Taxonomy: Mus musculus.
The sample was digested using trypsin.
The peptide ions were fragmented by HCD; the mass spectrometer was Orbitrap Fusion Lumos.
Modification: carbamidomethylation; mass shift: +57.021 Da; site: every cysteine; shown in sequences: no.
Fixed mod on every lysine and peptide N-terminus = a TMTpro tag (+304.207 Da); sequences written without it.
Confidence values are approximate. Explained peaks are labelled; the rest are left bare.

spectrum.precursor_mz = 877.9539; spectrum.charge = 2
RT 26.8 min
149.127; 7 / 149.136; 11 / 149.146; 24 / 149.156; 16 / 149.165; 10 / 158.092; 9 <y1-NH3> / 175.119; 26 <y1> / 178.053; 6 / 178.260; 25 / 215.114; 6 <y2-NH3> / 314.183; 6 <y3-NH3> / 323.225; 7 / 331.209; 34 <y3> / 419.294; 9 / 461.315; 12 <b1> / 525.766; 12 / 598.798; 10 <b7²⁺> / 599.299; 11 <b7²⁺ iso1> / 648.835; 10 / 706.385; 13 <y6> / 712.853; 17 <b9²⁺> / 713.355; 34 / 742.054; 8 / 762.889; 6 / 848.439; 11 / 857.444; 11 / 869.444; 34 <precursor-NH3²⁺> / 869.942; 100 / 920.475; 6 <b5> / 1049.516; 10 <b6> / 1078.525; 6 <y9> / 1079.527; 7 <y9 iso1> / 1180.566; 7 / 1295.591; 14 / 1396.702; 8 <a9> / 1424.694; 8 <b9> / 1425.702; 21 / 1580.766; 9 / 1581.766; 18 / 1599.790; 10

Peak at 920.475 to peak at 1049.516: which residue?
Between the peaks lies a gap of 129.041, matching glutamate (E), for which the residue mass is 129.043.

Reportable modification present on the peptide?
No, none to report.

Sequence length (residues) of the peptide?
12 residues long.

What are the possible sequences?
* RSENEEFVEVGR, 0.99